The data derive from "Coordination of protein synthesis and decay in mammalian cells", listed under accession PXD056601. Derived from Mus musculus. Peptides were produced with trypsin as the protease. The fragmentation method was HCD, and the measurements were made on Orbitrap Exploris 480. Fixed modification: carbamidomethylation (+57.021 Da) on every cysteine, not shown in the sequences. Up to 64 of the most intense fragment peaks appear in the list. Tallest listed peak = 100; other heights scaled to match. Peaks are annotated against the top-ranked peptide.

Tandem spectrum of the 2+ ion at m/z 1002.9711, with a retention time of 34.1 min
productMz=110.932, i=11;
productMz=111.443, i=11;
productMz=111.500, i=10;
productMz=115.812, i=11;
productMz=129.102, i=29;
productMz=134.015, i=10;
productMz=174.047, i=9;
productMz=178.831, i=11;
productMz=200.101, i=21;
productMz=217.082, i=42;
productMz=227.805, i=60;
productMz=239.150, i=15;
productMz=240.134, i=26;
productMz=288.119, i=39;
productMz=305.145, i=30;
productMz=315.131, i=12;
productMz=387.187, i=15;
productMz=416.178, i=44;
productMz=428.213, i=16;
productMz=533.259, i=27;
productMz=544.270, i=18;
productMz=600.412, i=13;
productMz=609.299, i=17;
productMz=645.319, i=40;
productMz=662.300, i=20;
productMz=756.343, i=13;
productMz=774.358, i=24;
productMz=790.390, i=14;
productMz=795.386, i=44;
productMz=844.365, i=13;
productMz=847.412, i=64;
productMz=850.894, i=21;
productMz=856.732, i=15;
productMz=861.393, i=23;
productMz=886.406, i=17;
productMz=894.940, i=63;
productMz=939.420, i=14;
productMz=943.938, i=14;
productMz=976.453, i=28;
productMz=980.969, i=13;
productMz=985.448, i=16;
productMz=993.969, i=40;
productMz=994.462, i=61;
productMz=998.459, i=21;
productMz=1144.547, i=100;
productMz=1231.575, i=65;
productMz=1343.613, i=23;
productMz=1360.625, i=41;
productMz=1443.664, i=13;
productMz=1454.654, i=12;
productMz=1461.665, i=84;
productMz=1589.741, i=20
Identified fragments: 533.26 is y4 | 662.30 is y5 | 790.39 is y6 | 847.41 is y7 | 976.45 is y8 | 1144.55 is y10 | 1231.58 is y11 | 1360.63 is y12 | 1461.67 is y13 | 1589.74 is y14 | 795.39 is y14 2+ | 894.94 is y16 2+ | 217.08 is b2 | 288.12 is b3 | 416.18 is b4 | 544.27 is b5 | 645.32 is b6 | 774.36 is b7 | 861.39 is b8 | 129.10 is y1-H2O | 387.19 is y3-H2O | 1343.61 is y12-NH3 | 1443.66 is y13-H2O | 850.89 is y15-NH3 2+ | 886.41 is y16-NH3 2+ | 943.94 is y17-NH3 2+ | 756.34 is b7-H2O | 844.37 is b8-NH3 | 1454.65 is b14-H2O | 993.97 is p-H2O 2+ | 994.46 is p-NH3 2+ | 200.10 is int AQ | 315.13 is int DAQ
Best match: TDAQKTESPAEGKEQEEK
Confidence: secure, 99%
Modified residues: none
Theoretical neutral mass: 2003.9284 Da
Intensity explained: 77%
Bond coverage: 12 of 17
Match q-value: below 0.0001
Measured neutral mass: 2003.928 Da
Order taken from the database: T1-D2, P9-A10, Q15-K18